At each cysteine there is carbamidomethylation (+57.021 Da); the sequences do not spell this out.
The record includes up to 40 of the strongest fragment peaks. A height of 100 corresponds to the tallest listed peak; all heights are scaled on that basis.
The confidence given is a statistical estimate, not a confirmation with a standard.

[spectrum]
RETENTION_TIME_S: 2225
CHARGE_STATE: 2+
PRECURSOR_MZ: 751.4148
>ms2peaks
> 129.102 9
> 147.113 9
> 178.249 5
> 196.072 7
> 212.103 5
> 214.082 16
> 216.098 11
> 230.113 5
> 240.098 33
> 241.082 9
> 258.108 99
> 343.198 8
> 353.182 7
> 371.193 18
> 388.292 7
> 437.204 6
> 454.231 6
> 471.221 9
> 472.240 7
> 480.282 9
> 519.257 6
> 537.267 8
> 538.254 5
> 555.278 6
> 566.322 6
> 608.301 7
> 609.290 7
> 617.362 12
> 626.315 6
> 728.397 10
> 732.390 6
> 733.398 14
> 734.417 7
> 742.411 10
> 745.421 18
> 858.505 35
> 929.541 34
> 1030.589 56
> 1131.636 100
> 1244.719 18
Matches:
1. (+42.01)-TNITTALQNDLKK	0.80
2. something else	0.20
Peak annotations:
m/z 129.102: y1-H2O
m/z 147.113: y1
m/z 230.113: a2
m/z 240.098: b2-H2O
m/z 241.082: b2-NH3
m/z 258.108: b2
m/z 343.198: a3
m/z 353.182: b3-H2O
m/z 371.193: b3
m/z 388.292: y3
m/z 454.231: b4-H2O
m/z 471.221: int. LQND
m/z 472.240: b4
m/z 555.278: b5-H2O
m/z 566.322: y10^2+
m/z 617.362: y5
m/z 626.315: b6-H2O
m/z 728.397: y6-NH3
m/z 742.411: prec-H2O^2+
m/z 745.421: y6
m/z 858.505: y7
m/z 929.541: y8
m/z 1030.589: y9
m/z 1131.636: y10
m/z 1244.719: y11

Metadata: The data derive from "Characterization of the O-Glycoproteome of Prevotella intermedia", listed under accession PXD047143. The sample was sourced from Prevotella intermedia ATCC 25611 = DSM 20706. Sample conditions: strain: ATCC 25611. The protease here was trypsin. Mass spectrometer: Orbitrap Fusion Lumos.